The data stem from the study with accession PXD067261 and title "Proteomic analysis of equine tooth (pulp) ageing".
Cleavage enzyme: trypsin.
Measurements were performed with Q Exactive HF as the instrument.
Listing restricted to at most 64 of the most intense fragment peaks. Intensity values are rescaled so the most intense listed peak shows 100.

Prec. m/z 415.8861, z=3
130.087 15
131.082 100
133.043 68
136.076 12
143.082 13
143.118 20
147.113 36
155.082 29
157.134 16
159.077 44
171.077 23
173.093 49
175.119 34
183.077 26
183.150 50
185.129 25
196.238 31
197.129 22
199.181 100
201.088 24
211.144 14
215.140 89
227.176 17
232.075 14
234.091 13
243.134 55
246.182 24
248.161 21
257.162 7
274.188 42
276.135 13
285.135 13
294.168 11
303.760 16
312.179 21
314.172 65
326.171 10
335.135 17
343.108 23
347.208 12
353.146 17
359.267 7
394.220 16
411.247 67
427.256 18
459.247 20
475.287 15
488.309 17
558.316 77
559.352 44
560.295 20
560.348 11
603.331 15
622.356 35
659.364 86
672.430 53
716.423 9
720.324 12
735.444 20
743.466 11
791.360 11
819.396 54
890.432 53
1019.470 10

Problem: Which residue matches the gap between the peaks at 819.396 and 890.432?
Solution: Taking the difference yields 71.036, in agreement with alanine (A), residue mass 71.037.

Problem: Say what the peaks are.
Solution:
274.188	y2 +RV
411.247	y3 +H
558.316	y4 +F
659.364	y5 +T
819.396	y6 +C(cam)
890.432	y7 +A
1019.470	y8 +E
227.176	b2 +LL
427.256	b4 +EA
257.162	y2-NH3
394.220	y3-NH3
199.181	a2
314.172	int LEA
133.043	Imm-C(cam)

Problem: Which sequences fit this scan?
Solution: LLEAC(cam)TFHRV, 99%

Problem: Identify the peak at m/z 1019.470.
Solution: m/z 1019.470 represents y8, namely the last 8 residues (EACTFHRV), charge 1+.

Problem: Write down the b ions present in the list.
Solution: b2 and b4.

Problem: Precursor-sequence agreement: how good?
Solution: The error is +2.3 ppm, given a calculated m/z of 415.8851.